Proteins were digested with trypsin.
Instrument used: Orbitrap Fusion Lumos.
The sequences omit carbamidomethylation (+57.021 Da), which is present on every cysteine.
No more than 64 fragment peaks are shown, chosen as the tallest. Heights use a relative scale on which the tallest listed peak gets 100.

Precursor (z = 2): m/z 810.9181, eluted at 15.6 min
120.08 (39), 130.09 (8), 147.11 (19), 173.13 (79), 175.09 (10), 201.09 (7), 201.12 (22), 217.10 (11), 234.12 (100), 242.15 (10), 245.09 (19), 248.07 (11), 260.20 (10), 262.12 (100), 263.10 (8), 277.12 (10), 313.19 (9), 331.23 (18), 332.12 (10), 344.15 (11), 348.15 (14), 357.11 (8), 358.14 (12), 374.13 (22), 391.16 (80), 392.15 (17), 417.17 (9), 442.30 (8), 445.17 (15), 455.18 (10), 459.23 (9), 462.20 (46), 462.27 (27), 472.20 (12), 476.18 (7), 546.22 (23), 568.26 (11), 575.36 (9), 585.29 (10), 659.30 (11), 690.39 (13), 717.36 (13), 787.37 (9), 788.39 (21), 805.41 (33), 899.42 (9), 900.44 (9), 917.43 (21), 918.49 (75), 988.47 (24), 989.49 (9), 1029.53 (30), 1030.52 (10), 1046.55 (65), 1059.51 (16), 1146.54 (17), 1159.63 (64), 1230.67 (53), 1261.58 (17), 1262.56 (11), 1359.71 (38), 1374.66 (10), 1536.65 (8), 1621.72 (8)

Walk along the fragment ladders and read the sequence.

Precursor m/z = 810.9181, charge = 2+, neutral mass = 1619.822 Da.

y series, reading in from the C-terminus, initial value water plus a proton (19.018):
y1 147.11: +128.09 = K
y2 260.20: +113.09 = L/I
y3 331.23: +71.03 = A
y4 462.27: +131.04 = M
y5 575.36: +113.09 = L/I
y6 690.39: +115.03 = D
y7 805.41: +115.02 = D
y8 918.49: +113.08 = L/I
y9 1046.55: +128.06 = Q
y10 1159.63: +113.08 = L/I
y11 1230.67: +71.04 = A
y12 1359.71: +129.04 = E
End of the y ladder to MH+: 261.12 = possibly F + N (order not shown)

We read the b series from the N-terminus, starting from a proton (1.007):
b2 262.12: +261.11 = possibly F + N (order not shown)
b3 391.16: +129.04 = E
b4 462.20: +71.04 = A

The steps fix {261.11}EALQLDDLMALK, where a mass stands for residues that they leave open. Read L as L or I.

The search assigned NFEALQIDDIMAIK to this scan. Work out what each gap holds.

NF weighs 261.111, for the gap of 261.11.
Total: 1619.823 Da calculated, 1619.822 Da from the precursor.

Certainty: 0.99
Ions assigned:
immonium F: 120.08
y1-NH3: 130.09
y1: 147.11
internal EA: 201.09
a2: 234.12
internal LQ: 242.15
b2-NH3: 245.09
y2: 260.20
b2: 262.12
internal FE: 277.12
internal ALQ: 313.19
y3: 331.23
internal IDD: 344.15
internal FEA: 348.15
b3-NH3: 374.13
b3: 391.16
b4-NH3: 445.17
b4: 462.20
y4: 462.27
internal QIDD: 472.20
y5: 575.36
y6: 690.39
y7-NH3: 788.39
y7: 805.41
y8: 918.49
y9-NH3: 1029.53
y9: 1046.55
y10: 1159.63
y11: 1230.67
y12: 1359.71